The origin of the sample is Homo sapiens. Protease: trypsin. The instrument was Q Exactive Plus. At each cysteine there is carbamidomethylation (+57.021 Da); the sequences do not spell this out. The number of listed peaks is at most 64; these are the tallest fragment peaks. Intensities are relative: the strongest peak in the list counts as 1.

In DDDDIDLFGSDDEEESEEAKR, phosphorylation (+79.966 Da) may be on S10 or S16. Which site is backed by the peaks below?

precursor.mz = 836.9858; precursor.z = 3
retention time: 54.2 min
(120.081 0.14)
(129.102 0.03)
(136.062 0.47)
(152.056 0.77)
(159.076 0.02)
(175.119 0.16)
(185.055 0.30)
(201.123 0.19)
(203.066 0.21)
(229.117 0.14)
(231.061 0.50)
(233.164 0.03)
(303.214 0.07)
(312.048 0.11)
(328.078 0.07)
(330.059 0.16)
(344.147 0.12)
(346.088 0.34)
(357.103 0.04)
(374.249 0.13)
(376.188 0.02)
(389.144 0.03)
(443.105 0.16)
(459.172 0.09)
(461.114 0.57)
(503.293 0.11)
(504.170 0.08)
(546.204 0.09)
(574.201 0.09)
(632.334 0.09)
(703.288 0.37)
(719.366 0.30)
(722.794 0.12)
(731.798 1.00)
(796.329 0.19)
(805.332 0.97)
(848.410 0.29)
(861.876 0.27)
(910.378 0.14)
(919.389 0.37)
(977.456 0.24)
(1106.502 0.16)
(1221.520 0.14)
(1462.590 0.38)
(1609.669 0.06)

ion(s): y6 at 719.366, y7 at 848.410 and y8 at 977.456 | fits: S10 | does not fit: S16. The modified residue is S10: DDDDIDLFGS(ph)DDEEESEEAKR.

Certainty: confident, 99%
Assignments: {"F immonium": 120.081, "y1": 175.119, "internal-DI-CO": 201.123, "a2": 203.066, "internal-DI": 229.117, "b2": 231.061, "y2": 303.214, "b3-H2O": 328.078, "internal-DDI": 344.147, "b3": 346.088, "y3": 374.249, "internal-DLF": 376.188, "b4-H2O": 443.105, "internal-DDDI": 459.172, "b4": 461.114, "y4": 503.293, "a5": 546.204, "b5": 574.201, "y5": 632.334, "y12-H3PO4++": 703.288, "y6": 719.366, "y13-H3PO4++": 731.798, "y14-H3PO4++": 805.332, "y7": 848.410, "y15-H3PO4++": 861.876, "y16-H3PO4++": 919.389, "y8": 977.456, "y9": 1106.502, "y10": 1221.520, "y13-H3PO4": 1462.590, "y14-H3PO4": 1609.669}